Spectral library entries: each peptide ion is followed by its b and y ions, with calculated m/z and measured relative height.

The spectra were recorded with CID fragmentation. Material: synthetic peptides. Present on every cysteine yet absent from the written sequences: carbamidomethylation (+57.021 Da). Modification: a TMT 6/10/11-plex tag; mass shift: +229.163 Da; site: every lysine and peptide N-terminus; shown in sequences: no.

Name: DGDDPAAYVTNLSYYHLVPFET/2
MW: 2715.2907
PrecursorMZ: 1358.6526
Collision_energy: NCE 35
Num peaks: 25
493.23 30 y4
517.25 110 b3
592.30 20 y5
632.27 390 b4
800.36 20 b6
842.44 30 y7
871.40 70 b7
1005.50 30 y8
1006.47 420 b16++
1034.46 100 b8
1063.01 609 b17++
1112.54 999 b18++
1133.53 100 b9
1168.57 10 y9
1234.58 60 b10
1255.60 30 y10
1299.12 110 b21++
1461.71 70 b12
1482.73 10 y12
1548.74 40 b13
1583.77 30 y13
1682.84 20 y14
1711.80 40 b14
1845.91 20 y15
1874.86 90 b15

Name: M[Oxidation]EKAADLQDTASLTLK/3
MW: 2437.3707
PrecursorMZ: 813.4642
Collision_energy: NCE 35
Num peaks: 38
376.28 360 y1
377.21 40 b1
432.26 20 b3++
467.78 40 b4++
489.36 400 y2
503.29 60 b5++
506.25 70 b2
560.81 849 b6++
590.41 679 y3
603.35 20 y9++
617.35 140 b7++
659.89 20 y10++
681.38 330 b8++
703.49 280 y4
738.89 999 b9++
788.44 30 y13++
789.42 370 b10++
790.52 639 y5
824.93 370 b11++
861.56 270 y6
863.51 20 b3
868.45 380 b12++
924.99 430 b13++
934.54 160 b4
962.61 539 y7
967.07 360 y14++
975.52 370 b14++
1005.58 20 b5
1031.59 50 y15++
1032.06 190 b15++
1077.64 180 y8
1120.61 40 b6
1205.69 70 y9
1233.69 30 b7
1318.78 470 y10
1433.80 10 y11
1476.78 10 b9
1575.88 10 y13

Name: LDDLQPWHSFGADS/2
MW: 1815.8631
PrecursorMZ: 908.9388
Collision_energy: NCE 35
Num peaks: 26
292.11 20 y3
343.25 20 b1
458.28 100 b2
496.20 30 y5
502.22 10 y9++
573.31 330 b3
583.24 50 y6
617.82 230 b8++
622.79 20 y11++
661.34 220 b9++
680.30 20 y12++
686.39 80 b4
720.29 210 y7
734.87 110 b10++
737.82 20 y13++
763.39 240 b11++
798.90 410 b12++
814.45 859 b5
856.42 999 b13++
1003.43 360 y9
1097.58 290 b7
1234.64 220 b8
1244.57 120 y11
1321.67 50 b9
1359.60 60 y12
1474.62 20 y13

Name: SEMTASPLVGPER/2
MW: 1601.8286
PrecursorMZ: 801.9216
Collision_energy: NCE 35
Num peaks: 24
317.20 200 b1
335.70 10 y6++
384.22 120 y7++
401.21 70 y3
427.74 20 y8++
446.24 779 b2
458.24 460 y4
557.30 160 y5
577.29 430 b3
670.39 50 y6
678.33 450 b4
749.37 609 b5
767.44 749 y7
836.40 999 b6
854.47 539 y8
925.51 529 y9
933.45 40 b7
1026.56 669 y10
1046.54 599 b8
1145.61 919 b9
1157.60 859 y11
1202.63 290 b10
1286.64 300 y12
1428.72 330 b12

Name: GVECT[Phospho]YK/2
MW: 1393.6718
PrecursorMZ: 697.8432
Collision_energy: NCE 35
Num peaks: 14
287.19 40 b1
376.28 230 y1
386.26 60 b2
505.22 10 y5++
515.30 210 b3
539.34 999 y2
554.75 20 y6++
675.33 300 b4
720.35 20 y3
856.35 60 b5
880.38 50 y4
1009.43 30 y5
1019.41 30 b6
1108.49 10 y6

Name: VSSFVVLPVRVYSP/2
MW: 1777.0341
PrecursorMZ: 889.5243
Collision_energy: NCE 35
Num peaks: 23
329.24 140 b1
416.27 70 b2
503.30 100 b3
621.34 50 y5
650.37 270 b4
657.41 270 b10++
706.95 110 b11++
720.40 70 y6
749.44 440 b5
788.48 539 b12++
817.46 779 y7
831.99 999 b13++
848.51 599 b6
930.54 300 y8
961.59 639 b7
1029.61 330 y9
1128.68 230 y10
1157.71 40 b9
1275.75 120 y11
1362.78 90 y12
1412.88 10 b11
1449.81 350 y13
1575.95 20 b12

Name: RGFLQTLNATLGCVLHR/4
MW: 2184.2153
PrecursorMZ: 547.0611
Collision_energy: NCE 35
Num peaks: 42
175.12 70 y1
213.13 20 y3++
247.80 20 y6+++
262.67 30 y4++
295.68 10 b3++
312.18 130 y2
342.68 100 y5++
352.23 30 b4++
371.19 240 y6++
386.27 10 b1
416.26 40 b5++
418.56 20 y11+++
425.26 300 y3
427.74 170 y7++
443.29 30 b2
452.25 20 y12+++
466.78 190 b6++
478.26 70 y8++
494.93 50 y13+++
513.78 70 y9++
523.32 110 b7++
524.33 440 y4
532.63 180 y14+++
570.80 30 y10++
580.34 340 b8++
581.65 40 y15+++
590.36 10 b3
600.66 10 y16+++
615.86 490 b9++
627.34 20 y11++
666.39 999 b10++
671.04 120 b16+++
677.87 40 y12++
684.36 200 y5
722.93 250 b11++
741.38 589 y6
751.44 220 b12++
831.50 180 b5
854.47 130 y7
880.99 120 b14++
937.53 100 b15++
955.51 20 y8

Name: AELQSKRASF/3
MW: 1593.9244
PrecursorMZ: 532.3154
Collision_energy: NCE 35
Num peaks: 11
253.12 91 y2
301.21 91 b1
419.26 91 y5++
430.25 636 b2
462.78 91 y6++
480.26 45 y4
543.33 227 b3
558.34 272 b6++
583.35 999 y8++
647.87 227 y9++
671.39 91 b4

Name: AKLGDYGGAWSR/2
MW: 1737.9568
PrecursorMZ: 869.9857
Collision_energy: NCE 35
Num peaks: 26
262.15 10 y2
301.21 10 b1
448.23 10 y3
519.27 10 y4
576.29 20 y5
610.86 30 b8++
633.31 30 y6
646.37 80 b9++
658.47 90 b2
719.89 50 y11++
739.41 60 b10++
771.55 70 b3
782.93 90 b11++
796.37 999 y7
828.57 40 b4
911.40 20 y8
943.60 909 b5
968.42 60 y9
1081.51 80 y10
1106.66 20 b6
1163.68 20 b7
1220.70 10 b8
1291.74 40 b9
1438.76 20 y11
1477.82 20 b10
1564.85 60 b11

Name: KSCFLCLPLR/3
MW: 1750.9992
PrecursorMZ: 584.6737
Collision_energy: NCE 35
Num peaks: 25
175.12 110 y1
294.22 70 b1++
329.69 20 y5++
337.73 40 b2++
385.26 180 y3
386.23 30 y6++
417.75 320 b3++
459.77 10 y7++
491.28 430 b4++
498.34 120 y4
539.78 20 y8++
547.83 310 b5++
627.84 799 b6++
658.37 240 y5
684.38 999 b7++
732.91 210 b8++
771.45 160 y6
789.45 390 b9++
918.52 110 y7
981.56 10 b4
1078.55 30 y8
1094.64 20 b5
1165.59 90 y9
1254.67 10 b6
1367.76 30 b7

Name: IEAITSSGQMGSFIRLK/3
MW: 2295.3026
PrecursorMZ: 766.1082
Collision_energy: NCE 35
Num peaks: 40
343.25 216 b1
376.28 351 y1
379.78 67 y4++
453.31 27 y5++
472.30 405 b2
489.36 216 y2
496.83 27 y6++
525.34 81 y7++
543.33 391 b3
590.86 162 y8++
645.46 135 y3
654.89 81 y9++
656.42 432 b4
683.40 216 y10++
726.91 257 y11++
757.47 149 b5
758.54 81 y4
770.43 67 y12++
820.95 702 y13++
844.50 122 b6
877.50 472 y14++
904.48 310 b15++
905.61 122 y5
913.01 851 y15++
931.53 54 b7
961.02 95 b16++
977.54 999 y16++
988.55 67 b8
992.65 108 y6
1049.67 243 y7
1116.61 122 b9
1180.71 108 y8
1247.65 40 b10
1304.67 13 b11
1308.77 13 y9
1365.79 54 y10
1452.82 27 y11
1539.85 40 y12
1640.90 67 y13
1651.86 13 b14

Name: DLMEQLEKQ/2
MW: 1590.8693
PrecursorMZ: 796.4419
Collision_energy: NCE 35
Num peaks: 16
345.20 330 b1
458.28 180 b2
504.33 280 y2
589.32 190 b3
624.35 10 y8++
633.38 190 y3
718.36 370 b4
723.41 999 b8++
746.46 210 y4
846.42 200 b5
874.52 180 y5
959.51 180 b6
1003.56 220 y6
1088.55 270 b7
1134.60 180 y7
1247.69 230 y8